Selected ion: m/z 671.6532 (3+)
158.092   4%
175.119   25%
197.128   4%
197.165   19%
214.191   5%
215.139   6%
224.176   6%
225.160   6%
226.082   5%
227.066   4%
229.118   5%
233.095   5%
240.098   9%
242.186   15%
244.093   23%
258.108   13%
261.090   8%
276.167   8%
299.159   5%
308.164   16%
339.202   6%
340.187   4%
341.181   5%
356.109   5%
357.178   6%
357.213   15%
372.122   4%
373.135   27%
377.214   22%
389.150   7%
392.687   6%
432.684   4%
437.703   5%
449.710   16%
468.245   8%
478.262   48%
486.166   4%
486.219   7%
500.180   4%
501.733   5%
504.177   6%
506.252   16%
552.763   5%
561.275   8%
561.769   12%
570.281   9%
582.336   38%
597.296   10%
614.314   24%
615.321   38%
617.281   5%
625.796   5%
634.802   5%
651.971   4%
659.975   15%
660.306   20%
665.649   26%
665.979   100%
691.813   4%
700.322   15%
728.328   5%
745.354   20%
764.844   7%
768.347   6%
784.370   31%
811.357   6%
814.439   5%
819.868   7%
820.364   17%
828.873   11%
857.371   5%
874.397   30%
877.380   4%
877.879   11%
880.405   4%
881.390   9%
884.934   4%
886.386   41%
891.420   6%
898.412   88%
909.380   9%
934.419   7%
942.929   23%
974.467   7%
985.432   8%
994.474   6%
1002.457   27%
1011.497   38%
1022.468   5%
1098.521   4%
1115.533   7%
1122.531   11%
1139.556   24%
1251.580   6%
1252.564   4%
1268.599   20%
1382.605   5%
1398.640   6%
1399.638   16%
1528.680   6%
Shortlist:
1) KLDQEMEQLNH[Oxidation]H[Oxidation]TTTR (prob. 75%)
2) other (prob. 25%)
Precursor neutral mass: 2011.938 Da
Assigned peaks:
y1-NH3+: 158.092
y1+: 175.119
a2+: 214.191
b2-H2O+: 224.176
b2-NH3+: 225.160
int LD: 229.118
int EM-CO: 233.095
int QE-H2O: 240.098
b2+: 242.186
int DQ: 244.093
int QE: 258.108
int EM: 261.090
y2+: 276.167
b3-H2O+: 339.202
b3-NH3+: 340.187
int LDQ: 357.178
b3+: 357.213
int DQE: 373.135
y3+: 377.214
int QEM: 389.150
y6++: 392.687
b7++: 437.703
y7++: 449.710
b4-NH3+: 468.245
y4+: 478.262
int LDQE: 486.219
b8++: 501.733
int DQEM: 504.177
y8++: 506.252
y9-H2O++: 561.275
y9-NH3++: 561.769
y9++: 570.281
b5+: 614.314
y10-H2O++: 625.796
y10++: 634.802
p-H2O+++: 665.649
p-NH3+++: 665.979
y11++: 700.322
b6-NH3+: 728.328
b6+: 745.354
y12++: 764.844
b12++: 768.347
y6+: 784.370
y13-H2O++: 819.868
y13-NH3++: 820.364
y13++: 828.873
b7-NH3+: 857.371
b7+: 874.397
y14-H2O++: 877.380
y14-NH3++: 877.879
y7-H2O+: 880.405
y7-NH3+: 881.390
y14++: 886.386
y7+: 898.412
y15-NH3++: 934.419
y15++: 942.929
a8+: 974.467
b8-NH3+: 985.432
y8-NH3+: 994.474
b8+: 1002.457
y8+: 1011.497
b9-NH3+: 1098.521
b9+: 1115.533
y9-NH3+: 1122.531
y9+: 1139.556
y10-NH3+: 1251.580
y10+: 1268.599
y11-NH3+: 1382.605
y11+: 1399.638
y12+: 1528.680

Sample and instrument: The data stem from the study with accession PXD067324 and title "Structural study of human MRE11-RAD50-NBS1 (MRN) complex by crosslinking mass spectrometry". Sample species: Homo sapiens. Sample conditions: material: purified recombinant MRN complex with ATM and DNA; strain: Expi293F (expression host); treatment: BS3 crosslinking with 80 bp dsDNA, ATP and ATM; extract: in-gel trypsin digest. Proteins were digested with trypsin. Measurements were performed with Orbitrap Exploris 480 as the instrument. These are deconvoluted peaks, so an ion of higher charge, the precursor included, can appear at its 1+ m/z.